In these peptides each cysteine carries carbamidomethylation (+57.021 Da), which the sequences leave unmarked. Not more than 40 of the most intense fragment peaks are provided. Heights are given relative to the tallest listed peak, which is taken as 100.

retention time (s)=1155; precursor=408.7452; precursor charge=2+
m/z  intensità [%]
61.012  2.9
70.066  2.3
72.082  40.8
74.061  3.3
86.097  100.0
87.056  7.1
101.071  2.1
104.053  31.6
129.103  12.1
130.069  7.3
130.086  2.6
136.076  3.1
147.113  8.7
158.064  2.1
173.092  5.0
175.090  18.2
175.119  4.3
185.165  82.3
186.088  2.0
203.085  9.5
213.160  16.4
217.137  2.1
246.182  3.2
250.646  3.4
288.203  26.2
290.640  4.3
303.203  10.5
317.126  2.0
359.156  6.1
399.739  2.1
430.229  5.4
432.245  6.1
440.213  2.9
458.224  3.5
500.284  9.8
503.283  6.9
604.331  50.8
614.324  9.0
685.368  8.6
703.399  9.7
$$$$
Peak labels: 72.082 (V immonium), 74.061 (T immonium), 86.097 (L/I immonium), 129.103 (y1-H2O+), 130.086 (y1-NH3+), 147.113 (y1+), 173.092 (int TA), 185.165 (a2+), 213.160 (b2+), 246.182 (y2+), 303.203 (y3+), 359.156 (int TAEG), 399.739 (precursor-H2O++), 432.245 (y4+), 503.283 (y5+), 604.331 (y6+), 703.399 (y7+)
Top candidate: LVTAEGVK - 99%
Modified residues: none
Elemental formula: C36H65N9O12
Error: +0.7 ppm
Explained intensity: 68%
From protein: Amino acid/amide ABC transporter substrate-binding protein, HAAT family (Pden_3932, A1B904)
Location: 87-94
Species: Paracoccus denitrificans
Order not shown by the fragments: none
Further peaks fit a co-eluting peptide: MANPDLR [z=2] - 175.119 (y1+), 203.085 (b2+), 288.203 (y2+), 317.126 (b3+), 500.284 (y4+), 614.324 (y5+), 685.368 (y6+)

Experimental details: The biological material was derived from Paracoccus denitrificans PD1222. The study asks how marine Proteobacteria assimilate glyoxylate derived from glycolate, and proposes the β-hydroxyaspartate cycle. The proteome of Paracoccus denitrificans grown on glycolate was compared with growth on succinate, with four replicate cultures per carbon source. Mid-exponential cells in minimal medium with succinate or glycolate; SDS lysis with heat and sonication, TCEP reduction, iodoacetamide alkylation, SP3 cleanup, trypsin digestion, C18 desalting; LC-MS/MS on Q Exactive. The sample: strain: PD1222; material: cells; time: mid-exponential phase; extract: SDS lysate, tryptic peptides (SP3). Digest: trypsin. Spectra were acquired on Q Exactive.